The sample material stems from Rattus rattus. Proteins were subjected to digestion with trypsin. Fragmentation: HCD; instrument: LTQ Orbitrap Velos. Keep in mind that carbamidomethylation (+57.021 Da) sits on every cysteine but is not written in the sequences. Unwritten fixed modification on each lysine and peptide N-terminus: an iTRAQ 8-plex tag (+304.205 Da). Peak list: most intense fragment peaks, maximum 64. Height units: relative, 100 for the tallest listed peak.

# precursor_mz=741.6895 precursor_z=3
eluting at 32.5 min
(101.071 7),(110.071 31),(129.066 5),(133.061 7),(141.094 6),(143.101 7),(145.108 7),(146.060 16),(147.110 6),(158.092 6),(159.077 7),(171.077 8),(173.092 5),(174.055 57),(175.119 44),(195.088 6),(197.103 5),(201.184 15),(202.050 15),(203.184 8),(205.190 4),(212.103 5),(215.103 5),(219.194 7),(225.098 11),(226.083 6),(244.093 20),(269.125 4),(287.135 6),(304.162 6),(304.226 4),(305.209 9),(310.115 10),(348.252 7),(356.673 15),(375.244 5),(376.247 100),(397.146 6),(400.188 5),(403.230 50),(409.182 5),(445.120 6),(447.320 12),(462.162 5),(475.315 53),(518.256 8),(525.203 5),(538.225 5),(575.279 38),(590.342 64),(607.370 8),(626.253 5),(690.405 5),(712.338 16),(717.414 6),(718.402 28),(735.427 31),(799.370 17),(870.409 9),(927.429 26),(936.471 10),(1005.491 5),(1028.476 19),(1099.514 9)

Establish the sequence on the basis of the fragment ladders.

At charge 3+, a precursor m/z of 741.6895 gives a neutral mass of 2222.047 Da.

y ions read from the C-terminal end; the starting point is water plus a proton (19.018):
y1 175.119: +156.101 = R
y2 304.162: +129.043 = E
y3 403.230: +99.068 = V
y4 518.256: +115.026 = D
y5 575.279: +57.023 = G
y6 712.338: +137.059 = H
y7 799.370: +87.032 = S
y8 870.409: +71.039 = A
y9 927.429: +57.020 = G
y10 1028.476: +101.047 = T
y11 1099.514: +71.038 = A
Last y -> MH+ (whole peptide): 1123.54 = residues left unassigned

Beginning at a proton (1.007), read the b ions from the N-terminus:
b1 376.247: +375.240 = A with the terminal +304.21
b2 475.315: +99.068 = V
b3 590.342: +115.027 = D
b4 718.402: +128.060 = Q
b ion 936.471: +218.069 = a gap that fits A + M(+15.99), or M + S (order open)

Across the two ladders, b 936.471 to the complement of y 1099.514: 188.08 = a gap that fits G + M, or S + T (order open)

What the steps support is AVDQ[gap 218.069][gap 188.08]ATGASHGDVER; they leave the rest open.

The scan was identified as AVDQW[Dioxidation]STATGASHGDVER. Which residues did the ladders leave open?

218.069 Da is W[Dioxidation], whose residues add up to 218.069.
188.08 Da is ST, whose residues add up to 188.080.
Peptide mass: 2222.051 Da (calculated).

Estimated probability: 90%
Annotated peaks: immonium Q (101.071), immonium H (110.071), internal GA (129.066), y1-NH3 (158.092), internal TG (159.077), internal TA (173.092), y1 (175.119), internal HG (195.088), internal SH-CO (197.103), internal VD (215.103), internal SH (225.098), internal DQ (244.093), y2-NH3 (287.135), y2 (304.162), cleaved tag (305.209), internal HGD (310.115), a1 (348.252), y6^2 (356.673), b1 (376.247), internal SHGD (397.146), y7^2 (400.188), y3 (403.230), internal HGDV (409.182), a2 (447.320), internal DQW[Dioxidation] (462.162), b2 (475.315), y4 (518.256), y5 (575.279), b3 (590.342), a4 (690.405), y6 (712.338), b4 (718.402), y7 (799.370), y8 (870.409), y9 (927.429), b5 (936.471), b6-H2O (1005.491), y10 (1028.476), y11 (1099.514)